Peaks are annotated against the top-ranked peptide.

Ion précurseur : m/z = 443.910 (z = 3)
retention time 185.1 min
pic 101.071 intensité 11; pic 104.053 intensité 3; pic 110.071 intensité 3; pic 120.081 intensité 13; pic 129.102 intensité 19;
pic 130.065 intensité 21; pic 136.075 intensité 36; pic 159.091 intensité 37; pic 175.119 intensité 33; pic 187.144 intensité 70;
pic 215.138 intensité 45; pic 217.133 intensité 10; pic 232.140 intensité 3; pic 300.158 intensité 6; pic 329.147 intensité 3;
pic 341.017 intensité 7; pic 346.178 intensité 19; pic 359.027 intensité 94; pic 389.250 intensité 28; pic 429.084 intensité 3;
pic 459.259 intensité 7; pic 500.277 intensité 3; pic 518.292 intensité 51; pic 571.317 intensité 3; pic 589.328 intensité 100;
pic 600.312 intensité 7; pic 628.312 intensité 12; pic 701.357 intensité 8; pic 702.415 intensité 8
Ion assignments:
589.328,y5
518.292,y4
215.138,a2
159.091,W immonium
175.119,y1
389.250,y3
628.312,b6
702.415,y6
600.312,y11-17^2+
300.158,b3
571.317,y5-18
500.277,y4-18
329.147,EGAA internal
Candidates:
- IEGAAWLAETIR | moderate, 65%
- LEGAAWLAETIR | very low, 30%
The sequence fits with Ile and with Leu.

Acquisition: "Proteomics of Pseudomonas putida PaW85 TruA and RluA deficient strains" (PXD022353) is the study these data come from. Biological source: Pseudomonas putida KT2440. Experimental condition: strain: PaW85 (KT2440 isogenic); material: whole cells; genotype: wild type; medium: M9 glucose + casamino acids; time: mid-log phase. Proteolysis was carried out with trypsin. The spectra were recorded on LTQ Orbitrap XL.